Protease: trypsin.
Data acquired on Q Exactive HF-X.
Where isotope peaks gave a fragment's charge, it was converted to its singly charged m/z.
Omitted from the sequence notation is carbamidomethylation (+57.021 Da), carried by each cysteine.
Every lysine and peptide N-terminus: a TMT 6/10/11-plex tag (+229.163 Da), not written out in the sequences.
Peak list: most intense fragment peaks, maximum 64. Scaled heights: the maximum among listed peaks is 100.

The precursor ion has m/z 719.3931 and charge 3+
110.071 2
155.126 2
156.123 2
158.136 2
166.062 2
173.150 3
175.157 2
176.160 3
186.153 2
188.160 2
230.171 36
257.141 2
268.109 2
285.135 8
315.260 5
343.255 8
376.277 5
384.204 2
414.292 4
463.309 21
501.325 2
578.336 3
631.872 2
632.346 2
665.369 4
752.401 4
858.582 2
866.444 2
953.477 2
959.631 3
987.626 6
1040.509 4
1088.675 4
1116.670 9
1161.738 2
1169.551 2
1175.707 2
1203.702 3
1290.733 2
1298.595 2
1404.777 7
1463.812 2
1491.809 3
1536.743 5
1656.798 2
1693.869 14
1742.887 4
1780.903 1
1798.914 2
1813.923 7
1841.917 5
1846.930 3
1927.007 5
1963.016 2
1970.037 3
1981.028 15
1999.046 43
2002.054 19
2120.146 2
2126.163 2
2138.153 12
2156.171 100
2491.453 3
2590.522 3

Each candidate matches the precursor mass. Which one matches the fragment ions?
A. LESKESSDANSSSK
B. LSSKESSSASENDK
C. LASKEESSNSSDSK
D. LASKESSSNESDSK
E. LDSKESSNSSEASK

Best fit: C
Totals of matched b and y ions: 6 for A, 4 for B, 24 for C, 16 for D and 6 for E.

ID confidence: 99%
Assigned peaks: 376.28 [y1]; 463.31 [y2]; 578.34 [y3]; 665.37 [y4]; 752.40 [y5]; 866.44 [y6]; 953.48 [y7]; 1040.51 [y8]; 1169.55 [y9]; 1298.60 [y10]; 1742.89 [y12]; 1813.92 [y13]; 343.26 [b1]; 414.29 [b2]; 501.33 [b3]; 858.58 [b4]; 987.63 [b5]; 1116.67 [b6]; 1203.70 [b7]; 1290.73 [b8]; 1404.78 [b9]; 1491.81 [b10]; 1693.87 [b12]; 1780.90 [b13]; 315.26 [a1]; 959.63 [a5]; 1088.68 [a6]; 1175.71 [a7]; 1463.81 [a10]; 2156.17 [precursor]; 230.17 [cleaved tag]